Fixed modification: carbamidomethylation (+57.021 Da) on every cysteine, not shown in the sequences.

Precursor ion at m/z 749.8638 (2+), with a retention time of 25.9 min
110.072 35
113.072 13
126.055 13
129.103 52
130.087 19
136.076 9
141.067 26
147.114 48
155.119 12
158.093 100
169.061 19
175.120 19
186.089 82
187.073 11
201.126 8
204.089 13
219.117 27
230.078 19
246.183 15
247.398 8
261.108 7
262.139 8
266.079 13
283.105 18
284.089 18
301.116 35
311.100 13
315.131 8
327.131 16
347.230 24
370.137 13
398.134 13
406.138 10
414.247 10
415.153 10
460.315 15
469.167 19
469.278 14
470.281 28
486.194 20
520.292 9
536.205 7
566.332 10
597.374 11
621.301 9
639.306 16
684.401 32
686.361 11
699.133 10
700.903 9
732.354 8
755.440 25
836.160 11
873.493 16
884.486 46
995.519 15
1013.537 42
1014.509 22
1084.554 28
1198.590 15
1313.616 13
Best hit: NADNAEEASHLTVK
Probability: 99%
PTMs: none; Chemical formula: C61H99N19O25; Cleavages seen: 12 of 13; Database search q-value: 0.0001; Observed mass: 1497.713 Da
Assigned peaks:
- a2, 158.093
- b2, 186.089
- y1-H2O, 129.103
- y1, 147.114
- y8, 884.486
- y9, 1013.537
- b3, 301.116
- H immonium, 110.072
- y6, 684.401
- y10, 1084.554
- y7, 755.440
- y3, 347.230
- b5, 486.194
- internal DN, 230.078
- b2-NH3, 169.061
- b5-NH3, 469.167
- y1-NH3, 130.087
- b3-H2O, 283.105
- b3-NH3, 284.089
- y9-H2O, 995.519
- y4, 460.315
- y11, 1198.590
- y2, 246.183
- y12, 1313.616
- b4-NH3, 398.134
- y5, 597.374
- internal AD, 187.073
- b4, 415.153
- internal NAE, 315.131
- internal TV, 201.126

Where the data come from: Species in the dataset: Candidatus Kuenenia stuttgartensis and Candidatus Brocadia sapporoensis. Conditions of this sample: material: enrichment culture biomass. Digestion was done with trypsin. The instrument in this experiment was Q Exactive; ions were fragmented by HCD.